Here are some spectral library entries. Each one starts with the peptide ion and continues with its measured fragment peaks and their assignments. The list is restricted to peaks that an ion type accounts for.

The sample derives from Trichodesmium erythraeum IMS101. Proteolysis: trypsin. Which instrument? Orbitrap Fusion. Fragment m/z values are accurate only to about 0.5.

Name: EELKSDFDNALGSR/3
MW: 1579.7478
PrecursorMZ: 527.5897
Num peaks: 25
175.07 13 y1
231.08 14 a2
241.07 11 b2-H2O
259.07 8 b2
301.09 7 y3-H2O
319.13 100 y3
415.15 13 y4-NH3
431.13 8 y8-H2O++
432.21 97 y4
433.22 24 y4 isotope
482.15 7 b4-H2O
503.28 29 y5
504.33 8 y5 isotope
599.30 7 y6-H2O
600.28 13 y6-NH3
617.29 21 y6
618.35 9 y6 isotope
684.22 31 b6-H2O
715.29 12 y7-NH3
732.31 12 y7
831.38 11 b7-H2O
946.34 10 b8-H2O
947.39 11 b8-NH3
1060.40 8 b9-H2O
1081.45 9 y10
Confidence: 99%

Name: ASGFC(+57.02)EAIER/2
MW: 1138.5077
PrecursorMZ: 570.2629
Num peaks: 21
157.13 12 y1-H2O
159.04 11 b2
175.10 18 y1
198.08 18 b3-H2O
304.15 7 y2
335.14 11 a4
345.15 11 b4-H2O
389.20 11 y6++
417.24 11 y3
488.24 35 y4
489.21 10 y4 isotope
599.36 7 y5-H2O
617.25 57 y5
618.34 17 y5 isotope
760.31 6 y6-NH3
777.30 100 y6
924.36 11 y7
925.34 7 y7 isotope
981.35 27 y8
982.37 14 y8 isotope
1068.42 5 y9
Confidence: 99%

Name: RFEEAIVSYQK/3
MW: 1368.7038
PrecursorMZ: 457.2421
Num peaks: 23
136.07 16 immonium Y
147.07 8 y1
257.15 11 y2-H2O
258.11 25 y2-NH3
275.10 15 y2
416.16 5 b3-NH3
433.21 22 b3
434.28 5 b3 isotope
438.21 16 y3
439.25 3 y3 isotope
508.20 4 y4-NH3
525.26 49 y4
526.22 15 y4 isotope
545.16 4 b4-NH3
562.22 92 b4
615.27 4 b5-H2O
624.28 36 y5
625.31 13 y5 isotope
633.27 100 b5
634.26 40 b5 isotope
737.38 7 y6
746.33 34 b6
747.34 16 b6 isotope
Confidence: 99%

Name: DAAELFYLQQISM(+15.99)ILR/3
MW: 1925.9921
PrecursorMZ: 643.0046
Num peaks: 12
136.01 48 immonium Y
159.07 51 a2
175.09 51 y1
187.03 62 b2
257.92 60 b3
401.23 54 y3
581.23 31 b10-H2O++
635.30 100 y5
876.48 73 y7
906.43 89 y15++
1004.44 73 y8
1117.54 36 y9
Confidence: 99%

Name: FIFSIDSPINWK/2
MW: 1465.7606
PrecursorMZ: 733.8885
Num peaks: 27
129.08 6 y1-H2O
147.11 7 y1
159.07 8 immonium W
233.14 100 a2
244.11 6 b2-NH3
261.11 28 b2
316.06 10 y2-NH3
333.17 16 y2
430.18 11 y3-NH3 or y7++
447.18 30 y3
448.21 8 y3 isotope
477.22 8 b4-H2O
521.22 5 y9-H2O++
560.28 7 y4
640.29 9 y5-NH3
657.38 30 y5
658.40 10 y5 isotope
727.23 6 y6-NH3
744.40 28 y6
745.36 17 y6 isotope
859.37 29 y7
860.39 11 y7 isotope
972.46 10 y8
1059.45 19 y9
1060.46 15 y9 isotope
1206.53 15 y10
1207.54 13 y10 isotope
Confidence: 99%